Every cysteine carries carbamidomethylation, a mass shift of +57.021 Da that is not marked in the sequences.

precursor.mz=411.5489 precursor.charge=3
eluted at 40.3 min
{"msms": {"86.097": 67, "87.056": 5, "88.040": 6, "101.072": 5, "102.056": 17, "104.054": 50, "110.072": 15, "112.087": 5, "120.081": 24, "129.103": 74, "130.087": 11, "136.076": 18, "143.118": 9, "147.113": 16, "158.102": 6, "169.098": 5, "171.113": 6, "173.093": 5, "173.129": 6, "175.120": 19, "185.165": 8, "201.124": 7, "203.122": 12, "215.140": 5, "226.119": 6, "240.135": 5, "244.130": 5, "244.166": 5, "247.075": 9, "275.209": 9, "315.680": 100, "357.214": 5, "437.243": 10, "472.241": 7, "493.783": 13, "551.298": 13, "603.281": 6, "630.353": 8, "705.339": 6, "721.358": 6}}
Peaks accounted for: y1 +R at 175.120 | y5 at 630.353 | y5^2 at 315.680 | y7^2 +KD at 437.243 | y8^2 +L at 493.783 | y9^2 +D at 551.298 | b2 +MD at 247.075 | b5 +LKD at 603.281 | int. PA at 169.098 | int. KD at 244.130 | int. DLK at 357.214 | int. DLKD at 472.241 | Imm-L/I at 86.097 | Imm-D at 88.040 | Imm-M at 104.054 | Imm-R-NH3 at 112.087
Plausible peptides:
* MDLKDPAMRR | confident
Modifications: none | Elemental formula: C50H89N17O15S2 | Precursor mass error: +6.7 ppm | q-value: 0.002 | Species: Nematostella vectensis | Order not shown by the fragments: K4-D5, P6-R9

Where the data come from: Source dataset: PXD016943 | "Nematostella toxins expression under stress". organism=Nematostella vectensis. Conditions of this sample: material: whole polyps (3 females pooled); strain: North Carolina population; treatment: control (20 °C, normal conditions). Digested with trypsin. Fragment spectra were generated by HCD and measured on Q Exactive.